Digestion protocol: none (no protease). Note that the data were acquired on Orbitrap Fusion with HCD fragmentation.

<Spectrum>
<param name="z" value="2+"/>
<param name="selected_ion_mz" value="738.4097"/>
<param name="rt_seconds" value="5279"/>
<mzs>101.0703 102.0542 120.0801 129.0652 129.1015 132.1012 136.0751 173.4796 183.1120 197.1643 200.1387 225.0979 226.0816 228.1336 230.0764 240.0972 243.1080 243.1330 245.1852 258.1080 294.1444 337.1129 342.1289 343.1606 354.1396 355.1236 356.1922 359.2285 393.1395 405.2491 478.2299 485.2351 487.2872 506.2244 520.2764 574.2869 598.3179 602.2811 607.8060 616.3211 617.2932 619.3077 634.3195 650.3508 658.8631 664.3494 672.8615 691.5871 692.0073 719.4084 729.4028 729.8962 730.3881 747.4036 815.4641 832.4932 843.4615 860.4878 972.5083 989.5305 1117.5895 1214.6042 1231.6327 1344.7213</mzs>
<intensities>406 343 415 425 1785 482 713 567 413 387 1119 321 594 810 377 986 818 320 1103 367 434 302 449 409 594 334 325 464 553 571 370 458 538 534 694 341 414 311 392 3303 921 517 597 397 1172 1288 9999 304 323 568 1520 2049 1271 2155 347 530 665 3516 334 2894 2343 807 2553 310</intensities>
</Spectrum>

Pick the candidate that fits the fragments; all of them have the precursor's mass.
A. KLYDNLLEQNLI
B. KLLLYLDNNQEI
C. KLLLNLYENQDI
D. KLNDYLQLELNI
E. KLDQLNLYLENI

Option A.

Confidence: 0.99
Annotated peaks:
ion	m/z
imm(Q)	101.0703
imm(E)	102.0542
y1	132.1012
imm(Y)	136.0751
int(NL-CO)	200.1387
int(NL)	228.1336
int(DN)	230.0764
int(EQ-H2O)	240.0972
int(QN)	243.1080
int(LE)	243.1330
y2	245.1852
int(EQ)	258.1080
int(DNL)	343.1606
int(QNL)	356.1922
y3	359.2285
int(YDN)	393.1395
b3	405.2491
int(LEQN)	485.2351
y4	487.2872
int(LYDN)	506.2244
b4	520.2764
y5-H2O	598.3179
b10-NH3 2+	607.8060
b5-NH3	617.2932
b5	634.3195
b11-NH3 2+	664.3494
b11 2+	672.8615
a6	719.4084
prec-NH3 2+	729.8962
b6	747.4036
a7	832.4932
b7-NH3	843.4615
b7	860.4878
b8-NH3	972.5083
b8	989.5305
b9	1117.5895
b10-NH3	1214.6042
b10	1231.6327
b11	1344.7213